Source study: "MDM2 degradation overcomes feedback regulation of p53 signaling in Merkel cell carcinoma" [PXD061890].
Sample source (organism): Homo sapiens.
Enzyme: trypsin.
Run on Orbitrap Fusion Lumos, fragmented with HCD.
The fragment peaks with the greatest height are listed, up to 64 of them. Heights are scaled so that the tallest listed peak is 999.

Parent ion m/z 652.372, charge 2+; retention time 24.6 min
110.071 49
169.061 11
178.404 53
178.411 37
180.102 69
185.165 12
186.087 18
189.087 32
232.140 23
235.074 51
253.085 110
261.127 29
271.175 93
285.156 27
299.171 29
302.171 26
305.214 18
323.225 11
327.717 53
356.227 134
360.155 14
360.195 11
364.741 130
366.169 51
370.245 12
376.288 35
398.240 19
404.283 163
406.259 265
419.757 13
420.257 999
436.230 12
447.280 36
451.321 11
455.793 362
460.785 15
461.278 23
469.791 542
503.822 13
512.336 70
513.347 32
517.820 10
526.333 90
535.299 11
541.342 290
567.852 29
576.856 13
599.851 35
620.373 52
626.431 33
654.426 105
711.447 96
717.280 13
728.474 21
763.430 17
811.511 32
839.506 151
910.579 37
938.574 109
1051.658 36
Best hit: [+304.2071]-VHIGQVIM[+15.9949]S (very high)
Molecular formula: C51[13C]7H99N13[15N]2O16S | Calculated monoisotopic mass: 1302.7290 Da | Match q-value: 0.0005 | Precursor neutral mass: 1302.729 Da | Termini: one end was not made by the enzyme | Order not shown by the fragments: none
Interpreted peaks: 253.085 = y2, 366.169 = y3, 404.283 = b1, 541.342 = b2, 654.426 = b3, 711.447 = b4, 356.227 = b4^2+, 839.506 = b5, 420.257 = b5^2+, 938.574 = b6, 469.791 = b6^2+, 1051.658 = b7, 526.333 = b7^2+, 599.851 = b8^2+, 189.087 = y2-64, 235.074 = y2-18, 302.171 = y3-64, 460.785 = b6-18^2+, 461.278 = b6-17^2+, 517.820 = b7-17^2+, 376.288 = a1, 513.347 = a2, 626.431 = a3, 811.511 = a5, 910.579 = a6, 620.373 = precursor-64^2+, 186.087 = int(GQ), 261.127 = int(IM[+15.9949]), 285.156 = int(GQV), 299.171 = int(IGQ), 360.195 = int(VIM[+15.9949]), 398.240 = int(IGQV), 436.230 = int(HIGQ), 110.071 = imm. H, 305.214 = whole tag